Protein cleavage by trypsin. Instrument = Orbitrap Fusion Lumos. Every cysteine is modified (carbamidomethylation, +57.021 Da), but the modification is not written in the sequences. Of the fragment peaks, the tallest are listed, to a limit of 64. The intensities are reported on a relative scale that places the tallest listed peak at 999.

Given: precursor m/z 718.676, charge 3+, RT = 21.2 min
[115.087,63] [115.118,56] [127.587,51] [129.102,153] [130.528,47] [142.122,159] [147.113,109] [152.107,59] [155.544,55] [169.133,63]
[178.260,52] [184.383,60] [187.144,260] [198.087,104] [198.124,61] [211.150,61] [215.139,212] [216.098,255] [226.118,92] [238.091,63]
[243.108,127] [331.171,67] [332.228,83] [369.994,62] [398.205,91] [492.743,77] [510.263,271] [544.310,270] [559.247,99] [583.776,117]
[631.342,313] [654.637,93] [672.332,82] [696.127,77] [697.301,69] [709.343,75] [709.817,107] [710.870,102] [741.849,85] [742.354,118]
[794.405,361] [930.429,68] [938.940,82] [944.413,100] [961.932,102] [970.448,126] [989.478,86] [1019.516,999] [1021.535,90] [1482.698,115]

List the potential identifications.
LTNTNQTSQM[Oxidation]PQYSPDGKK
Chance of being right: 99%

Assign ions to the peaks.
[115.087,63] [?] [115.118,56] [?] [127.587,51] [?] [129.102,153] [y1-H2O] [130.528,47] [?] [142.122,159] [?] [147.113,109] [y1] [152.107,59] [?] [155.544,55] [?] [169.133,63] [?]
[178.260,52] [?] [184.383,60] [?] [187.144,260] [a2] [198.087,104] [internal TN-H2O] [198.124,61] [internal PQ-CO] [211.150,61] [?] [215.139,212] [b2] [216.098,255] [internal TN] [226.118,92] [internal PQ] [238.091,63] [?]
[243.108,127] [internal NQ] [331.171,67] [?] [332.228,83] [y3] [369.994,62] [?] [398.205,91] [internal PDGK] [492.743,77] [?] [510.263,271] [y9^2+] [544.310,270] [y5] [559.247,99] [?] [583.776,117] [y10^2+]
[631.342,313] [y6] [654.637,93] [?] [672.332,82] [b6] [696.127,77] [?] [697.301,69] [?] [709.343,75] [?] [709.817,107] [?] [710.870,102] [?] [741.849,85] [y13^2+] [742.354,118] [y13^2+ isotope]
[794.405,361] [y7] [930.429,68] [?] [938.940,82] [?] [944.413,100] [?] [961.932,102] [y17-NH3^2+] [970.448,126] [y17^2+] [989.478,86] [?] [1019.516,999] [y9] [1021.535,90] [?] [1482.698,115] [y13]

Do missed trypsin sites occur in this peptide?
Missed after K18; count 1.

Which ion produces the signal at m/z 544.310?
m/z 544.310 is labelled y5, which refers to the last 5 residues (PDGKK), charge 1+.

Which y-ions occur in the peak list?
y1, y3, y5, y6, y7, y9, y10, y13 and y17.

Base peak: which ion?
m/z 1019.516 = y9; the last 9 residues (PQYSPDGKK), charge 1+.